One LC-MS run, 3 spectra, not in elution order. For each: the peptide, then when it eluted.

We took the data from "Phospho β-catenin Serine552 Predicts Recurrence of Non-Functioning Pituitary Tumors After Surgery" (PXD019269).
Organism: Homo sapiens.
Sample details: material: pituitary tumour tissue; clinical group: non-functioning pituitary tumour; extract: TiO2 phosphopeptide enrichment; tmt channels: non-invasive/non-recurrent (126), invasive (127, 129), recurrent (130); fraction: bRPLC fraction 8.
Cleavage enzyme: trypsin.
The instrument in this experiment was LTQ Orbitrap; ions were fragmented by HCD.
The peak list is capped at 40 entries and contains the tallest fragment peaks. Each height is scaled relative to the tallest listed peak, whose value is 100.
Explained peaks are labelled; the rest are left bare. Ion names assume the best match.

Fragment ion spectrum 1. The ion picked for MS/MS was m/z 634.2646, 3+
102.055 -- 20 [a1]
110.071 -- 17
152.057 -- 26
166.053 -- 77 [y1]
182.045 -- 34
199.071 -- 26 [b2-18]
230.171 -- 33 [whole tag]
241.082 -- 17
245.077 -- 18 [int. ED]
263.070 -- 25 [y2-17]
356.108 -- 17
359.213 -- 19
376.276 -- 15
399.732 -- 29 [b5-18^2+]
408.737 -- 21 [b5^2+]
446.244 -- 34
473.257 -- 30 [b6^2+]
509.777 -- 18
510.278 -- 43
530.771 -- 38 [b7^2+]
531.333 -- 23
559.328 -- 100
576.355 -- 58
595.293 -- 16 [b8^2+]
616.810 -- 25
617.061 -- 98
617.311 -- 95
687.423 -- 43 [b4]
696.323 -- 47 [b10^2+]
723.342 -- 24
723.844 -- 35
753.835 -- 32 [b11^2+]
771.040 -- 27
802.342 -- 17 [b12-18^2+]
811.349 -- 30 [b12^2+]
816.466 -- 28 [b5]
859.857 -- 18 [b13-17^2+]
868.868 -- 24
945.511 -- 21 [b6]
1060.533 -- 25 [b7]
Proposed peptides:
  ESLK[+229.1629]EEDESDDDNM[+15.9949]	0.99
RT: 16.4 min

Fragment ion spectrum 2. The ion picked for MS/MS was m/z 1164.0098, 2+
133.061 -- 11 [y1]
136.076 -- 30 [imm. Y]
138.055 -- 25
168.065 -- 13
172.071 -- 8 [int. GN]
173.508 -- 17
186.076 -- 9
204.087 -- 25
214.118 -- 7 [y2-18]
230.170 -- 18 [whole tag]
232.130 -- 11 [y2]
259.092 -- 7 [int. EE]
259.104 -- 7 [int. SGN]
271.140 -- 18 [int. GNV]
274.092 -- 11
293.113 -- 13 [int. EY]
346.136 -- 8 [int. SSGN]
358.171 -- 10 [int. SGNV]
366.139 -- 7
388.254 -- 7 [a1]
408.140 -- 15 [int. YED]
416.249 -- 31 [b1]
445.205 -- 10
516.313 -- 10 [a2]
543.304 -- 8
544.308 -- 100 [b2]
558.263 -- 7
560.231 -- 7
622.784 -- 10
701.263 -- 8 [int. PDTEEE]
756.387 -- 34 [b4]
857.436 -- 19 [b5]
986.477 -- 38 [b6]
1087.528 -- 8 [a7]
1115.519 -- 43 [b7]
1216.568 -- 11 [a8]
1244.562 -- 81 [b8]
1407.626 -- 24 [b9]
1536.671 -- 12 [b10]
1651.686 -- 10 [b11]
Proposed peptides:
  [+229.1629]-WQPDTEEEYEDSSGNVVN	0.99
RT: 44.6 min

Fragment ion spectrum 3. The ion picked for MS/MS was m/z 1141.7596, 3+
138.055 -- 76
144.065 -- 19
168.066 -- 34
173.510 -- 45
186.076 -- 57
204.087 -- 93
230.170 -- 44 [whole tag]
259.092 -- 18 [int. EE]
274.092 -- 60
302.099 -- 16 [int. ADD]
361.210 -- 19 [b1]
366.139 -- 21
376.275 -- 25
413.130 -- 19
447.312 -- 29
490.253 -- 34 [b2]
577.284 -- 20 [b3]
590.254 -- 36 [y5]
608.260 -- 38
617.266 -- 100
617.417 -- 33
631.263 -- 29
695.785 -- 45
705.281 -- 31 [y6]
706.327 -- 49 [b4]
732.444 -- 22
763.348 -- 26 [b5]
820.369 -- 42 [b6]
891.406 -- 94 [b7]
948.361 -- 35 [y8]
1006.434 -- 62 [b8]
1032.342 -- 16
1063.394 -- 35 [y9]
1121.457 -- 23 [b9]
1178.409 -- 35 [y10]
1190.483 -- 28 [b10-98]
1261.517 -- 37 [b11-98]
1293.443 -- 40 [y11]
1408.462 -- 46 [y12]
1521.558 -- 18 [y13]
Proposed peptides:
  [+229.1629]-MESEGGADDS[+79.9663]AEEGDLLDDDDNEDRGDDQ	0.98
RT: 41.5 min